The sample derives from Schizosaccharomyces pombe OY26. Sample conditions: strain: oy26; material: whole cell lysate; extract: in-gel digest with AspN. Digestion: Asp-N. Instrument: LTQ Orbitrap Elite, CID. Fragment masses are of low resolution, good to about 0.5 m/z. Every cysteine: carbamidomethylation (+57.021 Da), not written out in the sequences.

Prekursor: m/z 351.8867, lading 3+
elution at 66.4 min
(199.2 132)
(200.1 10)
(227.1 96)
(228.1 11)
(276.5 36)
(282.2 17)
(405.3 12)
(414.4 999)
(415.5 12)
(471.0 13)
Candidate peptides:
- LLPGLYHIK: strong
Calculated mass: 1052.6383 Da; Precursor error: +0.0 ppm; Cleavages seen: 1 of 8; Precursor neutral mass: 1052.638 Da; Termini: one end was not made by the enzyme; Residues the ladder does not order: P3-K9
Interpreted peaks: [(199.2, "a2+ or y3++"), (227.1, "b2+"), (276.5, "y7+++"), (414.4, "y7++")]